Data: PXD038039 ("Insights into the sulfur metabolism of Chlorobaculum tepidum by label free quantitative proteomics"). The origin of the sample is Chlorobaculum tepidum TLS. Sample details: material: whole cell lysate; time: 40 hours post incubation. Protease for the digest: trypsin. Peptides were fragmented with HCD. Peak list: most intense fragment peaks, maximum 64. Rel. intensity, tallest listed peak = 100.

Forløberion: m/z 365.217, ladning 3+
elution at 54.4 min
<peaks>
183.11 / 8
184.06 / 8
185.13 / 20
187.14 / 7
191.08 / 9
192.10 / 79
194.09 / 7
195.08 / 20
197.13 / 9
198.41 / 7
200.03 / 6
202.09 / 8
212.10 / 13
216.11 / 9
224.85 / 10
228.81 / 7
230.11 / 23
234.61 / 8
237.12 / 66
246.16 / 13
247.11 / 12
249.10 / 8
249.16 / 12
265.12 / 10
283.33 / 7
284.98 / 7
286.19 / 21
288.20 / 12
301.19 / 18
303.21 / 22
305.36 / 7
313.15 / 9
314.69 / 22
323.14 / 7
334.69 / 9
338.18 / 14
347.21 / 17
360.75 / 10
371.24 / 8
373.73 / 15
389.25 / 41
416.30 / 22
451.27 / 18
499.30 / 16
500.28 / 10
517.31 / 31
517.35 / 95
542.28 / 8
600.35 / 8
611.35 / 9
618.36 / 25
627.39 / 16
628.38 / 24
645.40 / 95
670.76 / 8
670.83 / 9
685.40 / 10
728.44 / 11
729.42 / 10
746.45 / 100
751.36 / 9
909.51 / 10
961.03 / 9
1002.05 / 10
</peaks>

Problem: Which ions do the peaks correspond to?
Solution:
* 303.21 = y2 +RK
* 416.30 = y3 +I
* 517.35 = y4 +T
* 645.40 = y5 +Q
* 746.45 = y6 +T
* 373.73 = y6++
* 909.51 = y7 +Y
* 185.13 = b2 +AI
* 286.19 = y2-NH3
* 627.39 = y5-H2O
* 628.38 = y5-NH3
* 314.69 = y5-NH3++
* 728.44 = y6-H2O
* 729.42 = y6-NH3
* 212.10 = int(TQ-H2O)
* 230.11 = int(TQ)
* 237.12 = int(YT-CO)
* 247.11 = int(YT-H2O)
* 265.12 = int(YT)
* 371.24 = int(TIR)
* 499.30 = int(QTIR)

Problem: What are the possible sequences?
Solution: AIYTQTIRK
Certainty: 99%

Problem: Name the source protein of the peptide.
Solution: Polyribonucleotide nucleotidyltransferase (pnp, Q8KBY3), residues 273 to 281.

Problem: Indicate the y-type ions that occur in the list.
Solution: y2, y3, y4, y5, y6 and y7.

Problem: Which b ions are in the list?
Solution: b2.